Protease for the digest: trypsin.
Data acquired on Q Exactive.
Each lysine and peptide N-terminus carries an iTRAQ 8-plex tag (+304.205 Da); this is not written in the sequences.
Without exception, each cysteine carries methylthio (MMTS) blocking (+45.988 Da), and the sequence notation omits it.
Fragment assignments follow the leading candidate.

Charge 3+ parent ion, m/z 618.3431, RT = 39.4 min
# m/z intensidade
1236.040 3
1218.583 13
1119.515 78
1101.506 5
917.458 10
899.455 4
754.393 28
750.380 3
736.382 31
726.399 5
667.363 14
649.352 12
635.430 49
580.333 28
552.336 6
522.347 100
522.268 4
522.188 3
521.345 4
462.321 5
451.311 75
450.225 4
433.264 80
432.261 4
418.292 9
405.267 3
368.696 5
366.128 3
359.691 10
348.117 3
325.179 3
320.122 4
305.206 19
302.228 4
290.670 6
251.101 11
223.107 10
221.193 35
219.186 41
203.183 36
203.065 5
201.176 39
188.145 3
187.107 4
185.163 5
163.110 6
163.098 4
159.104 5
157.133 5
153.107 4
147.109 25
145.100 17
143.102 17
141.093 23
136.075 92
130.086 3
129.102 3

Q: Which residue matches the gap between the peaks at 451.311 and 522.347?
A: The gap is 71.036, which matches alanine (A), residue mass 71.037.

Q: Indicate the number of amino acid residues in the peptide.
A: The peptide has 11 residues.

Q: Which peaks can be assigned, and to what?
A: 451.311 -> y1 +K | 522.347 -> y2 +A | 635.430 -> y3 +L | 433.264 -> b1 +Q | 580.333 -> b2 +F | 667.363 -> b3 +S | 754.393 -> b4 +S | 917.458 -> b5 +Y | 1119.515 -> b7 +SD | 1218.583 -> b8 +V | 649.352 -> b3-H2O | 736.382 -> b4-H2O | 899.455 -> b5-H2O | 1101.506 -> b7-H2O | 405.267 -> a1 | 552.336 -> a2 | 726.399 -> a4 | 203.065 -> internal SD | 223.107 -> internal SY-CO | 251.101 -> internal SY | 136.075 -> Y immonium | 305.206 -> cleaved tag

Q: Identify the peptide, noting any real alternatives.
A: QFSSYSDVLAK 0.99

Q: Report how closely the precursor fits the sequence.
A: Compared with the calculated m/z (618.3470), the error amounts to -6.3 ppm.

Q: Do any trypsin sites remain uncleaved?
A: It has none.

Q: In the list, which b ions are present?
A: b1, b2, b3, b4, b5, b7 and b8.